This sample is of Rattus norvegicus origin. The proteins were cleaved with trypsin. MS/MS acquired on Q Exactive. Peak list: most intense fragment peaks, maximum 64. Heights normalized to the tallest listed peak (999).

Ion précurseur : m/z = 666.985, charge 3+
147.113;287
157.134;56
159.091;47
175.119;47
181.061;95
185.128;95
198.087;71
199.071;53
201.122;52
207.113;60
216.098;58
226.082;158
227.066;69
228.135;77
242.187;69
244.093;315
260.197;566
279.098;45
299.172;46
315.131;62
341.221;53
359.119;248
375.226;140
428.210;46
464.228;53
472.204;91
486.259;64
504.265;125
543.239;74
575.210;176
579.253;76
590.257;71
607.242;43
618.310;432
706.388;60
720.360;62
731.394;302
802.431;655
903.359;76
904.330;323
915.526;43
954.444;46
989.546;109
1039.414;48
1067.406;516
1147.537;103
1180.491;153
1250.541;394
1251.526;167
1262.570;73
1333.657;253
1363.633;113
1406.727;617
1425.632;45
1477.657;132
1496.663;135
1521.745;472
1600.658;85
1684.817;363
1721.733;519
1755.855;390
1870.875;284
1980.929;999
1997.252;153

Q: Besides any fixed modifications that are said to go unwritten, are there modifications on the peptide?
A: Modifications to report: none.

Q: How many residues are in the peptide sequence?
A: Number of residues: 17.

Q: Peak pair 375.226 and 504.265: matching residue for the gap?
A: The gap comes to 129.039. The residue that fits is glutamate (E), residue mass 129.043.

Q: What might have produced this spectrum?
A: QDAYDGRDYIALNEDLK (prob. 0.99)

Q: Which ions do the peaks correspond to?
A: 147.113 [y1], 157.134 [internal-IA-CO], 185.128 [internal-IA], 216.098 [a2], 226.082 [b2-H2O], 227.066 [b2-NH3], 228.135 [internal-LN], 242.187 [y2-H2O], 244.093 [b2], 260.197 [y2], 279.098 [internal-YD], 299.172 [internal-ALN], 315.131 [b3], 359.119 [internal-NED], 375.226 [y3], 472.204 [internal-LNED], 486.259 [y4-H2O], 504.265 [y4], 575.210 [b5-H2O], 590.257 [b10-H2O²⁺], 618.310 [y5], 731.394 [y6], 802.431 [y7], 903.359 [b8-H2O], 1067.406 [b9-NH3], 1180.491 [b10-NH3], 1250.541 [b11-H2O], 1251.526 [b11-NH3], 1363.633 [b12-H2O], 1406.727 [y12], 1521.745 [y13], 1684.817 [y14], 1721.733 [b15-H2O], 1755.855 [y15], 1870.875 [y16]

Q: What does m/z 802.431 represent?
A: The identity of the m/z 802.431 peak is y7: the last 7 residues (ALNEDLK), charge 1+.

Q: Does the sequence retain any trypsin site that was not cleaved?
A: 1 altogether: after R7.

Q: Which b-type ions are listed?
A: b2 and b3.